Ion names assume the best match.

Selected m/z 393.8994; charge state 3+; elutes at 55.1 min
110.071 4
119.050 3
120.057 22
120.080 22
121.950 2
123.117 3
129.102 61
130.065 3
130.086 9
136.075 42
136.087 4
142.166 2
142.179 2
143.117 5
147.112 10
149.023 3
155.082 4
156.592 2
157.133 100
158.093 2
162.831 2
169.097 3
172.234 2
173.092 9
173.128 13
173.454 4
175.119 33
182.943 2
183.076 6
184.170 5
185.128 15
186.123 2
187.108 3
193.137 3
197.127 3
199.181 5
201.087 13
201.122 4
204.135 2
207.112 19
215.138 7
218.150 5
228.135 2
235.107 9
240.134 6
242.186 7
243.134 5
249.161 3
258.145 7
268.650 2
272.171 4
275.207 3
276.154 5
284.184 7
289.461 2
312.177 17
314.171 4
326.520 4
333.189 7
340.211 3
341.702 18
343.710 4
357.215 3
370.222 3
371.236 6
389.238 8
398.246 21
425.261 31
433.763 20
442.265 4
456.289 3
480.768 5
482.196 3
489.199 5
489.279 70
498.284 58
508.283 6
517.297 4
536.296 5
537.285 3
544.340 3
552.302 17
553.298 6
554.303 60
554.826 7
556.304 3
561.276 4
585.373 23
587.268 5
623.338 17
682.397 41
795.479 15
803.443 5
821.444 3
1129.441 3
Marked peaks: 110.071 -> immonium H, 156.592 -> y2++, 157.133 -> a2, 158.093 -> y1-NH3, 173.092 -> EA-CO internal, 175.119 -> y1, 183.076 -> EA-H2O internal, 185.128 -> b2, 201.087 -> EA internal, 215.138 -> IE-CO internal, 240.134 -> KE-H2O internal, 242.186 -> LK internal, 243.134 -> IE internal, 258.145 -> KE internal, 268.650 -> y4-H2O++, 312.177 -> y2, 314.171 -> b3, 333.189 -> y5-NH3++, 341.702 -> y5++, 370.222 -> y9+++, 389.238 -> y6-H2O++, 398.246 -> y6++, 425.261 -> y3, 433.763 -> y7++, 442.265 -> EALK internal, 489.279 -> y8-H2O++, 508.283 -> KEIH internal, 536.296 -> y4-H2O, 554.303 -> y4, 554.826 -> y9++, 682.397 -> y5, 795.479 -> y6
Candidate: AIEALKEIHR [99%]
Elemental formula: C52H90N16O15
Error: -0.7 ppm
Bonds covered: 9 of 9
Precursor neutral mass: 1178.676 Da

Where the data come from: The sample: material: cell lysate; treatment: vehicle (DMSO); time: 4 h. The peptides result from digestion with trypsin. Analysis was carried out on Orbitrap Fusion.